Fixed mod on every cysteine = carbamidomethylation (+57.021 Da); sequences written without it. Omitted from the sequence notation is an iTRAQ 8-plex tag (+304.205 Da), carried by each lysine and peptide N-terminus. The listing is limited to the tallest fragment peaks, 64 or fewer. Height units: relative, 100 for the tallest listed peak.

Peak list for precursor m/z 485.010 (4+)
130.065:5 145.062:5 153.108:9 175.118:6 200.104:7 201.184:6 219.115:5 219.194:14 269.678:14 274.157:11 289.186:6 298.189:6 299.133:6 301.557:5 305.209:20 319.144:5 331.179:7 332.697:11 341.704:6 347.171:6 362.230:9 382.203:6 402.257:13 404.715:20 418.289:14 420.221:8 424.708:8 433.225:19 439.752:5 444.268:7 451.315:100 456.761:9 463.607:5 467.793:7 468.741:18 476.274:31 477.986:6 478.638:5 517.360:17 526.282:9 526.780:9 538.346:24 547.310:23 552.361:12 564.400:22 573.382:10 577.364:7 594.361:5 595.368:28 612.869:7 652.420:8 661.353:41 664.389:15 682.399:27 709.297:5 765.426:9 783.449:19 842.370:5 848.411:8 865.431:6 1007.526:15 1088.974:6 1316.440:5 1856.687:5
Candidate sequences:
  GNANFGAAFTSGSK (99%)
Modified residues: only the fixed ones; Cleavages seen: 11 of 13; Protein's organism: Phaeodactylum tricornutum
Peak identities:
y2++: 269.678
y3-H2O++: 289.186
y3++: 298.189
tag ion: 305.209
y4-H2O++: 332.697
y4++: 341.704
int(FGAA): 347.171
b1: 362.230
y1: 451.315
y6-H2O++: 456.761
b2: 476.274
y2: 538.346
b3: 547.310
y3-H2O: 577.364
y3: 595.368
b4: 661.353
y4-H2O: 664.389
y4: 682.399
y5: 783.449
b6-NH3: 848.411
b6: 865.431
b8: 1007.526

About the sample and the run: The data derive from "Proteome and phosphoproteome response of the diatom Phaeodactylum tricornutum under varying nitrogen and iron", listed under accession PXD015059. The material is from Phaeodactylum tricornutum. Sample conditions: material: cells. Protease for the digest: trypsin. Recorded on LTQ Orbitrap Velos.